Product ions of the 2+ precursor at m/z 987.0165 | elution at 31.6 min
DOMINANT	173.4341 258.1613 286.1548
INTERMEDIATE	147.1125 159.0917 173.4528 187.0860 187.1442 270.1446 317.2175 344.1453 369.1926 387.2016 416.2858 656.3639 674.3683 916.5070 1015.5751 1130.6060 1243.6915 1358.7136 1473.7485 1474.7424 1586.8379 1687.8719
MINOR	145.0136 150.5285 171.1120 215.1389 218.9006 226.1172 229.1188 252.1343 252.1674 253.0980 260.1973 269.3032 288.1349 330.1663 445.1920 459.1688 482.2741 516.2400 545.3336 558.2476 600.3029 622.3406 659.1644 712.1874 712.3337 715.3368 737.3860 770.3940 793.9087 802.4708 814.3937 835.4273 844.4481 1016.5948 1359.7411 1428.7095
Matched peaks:
y1 147.1125
y2 260.1973
y3 317.2175
y4 416.2858
y5 545.3336
y6 674.3683
y7 802.4708
y8 916.5070
y9 1015.5751
y10 1130.6060
y11 1243.6915
y11++ 622.3406
y12 1358.7136
y13 1473.7485
y13++ 737.3860
y14 1586.8379
y14++ 793.9087
y15 1687.8719
y15++ 844.4481
b2 286.1548
b3 387.2016
b12 1428.7095
y6-H2O 656.3639
y15-H2O++ 835.4273
b3-H2O 369.1926
b4-H2O 482.2741
b6-H2O 712.3337
a2 258.1613
int(GL) 171.1120
int(TI-CO) 187.1442
int(TI) 215.1389
int(ID) 229.1188
int(WT) 288.1349
int(TID) 330.1663
int(IDD) 344.1453
int(TIDD) 445.1920
int(DDLD) 459.1688
W immonium 159.0917
y13 isotope 1474.7424
Peptide matches:
* VWTIDDLDVNKEEVGLK - confident, 99%
PTMs: none | Chemical formula: C88H141N21O30 | Bonds covered: 15 of 16 | Source protein: Electron transfer flavoprotein small subunit (etfB1, Q188I4) | Species: Clostridioides difficile | Precursor neutral mass: 1972.018 Da

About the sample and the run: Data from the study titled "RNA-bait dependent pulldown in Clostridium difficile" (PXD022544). organism=Clostridioides difficile 630. Conditions of this sample: strain: 630; material: cell lysate; extract: RNA-bait pull-down eluate (streptavidin beads). Digestion protease: trypsin. Peptides were fragmented with HCD and the spectra were recorded on Orbitrap Fusion.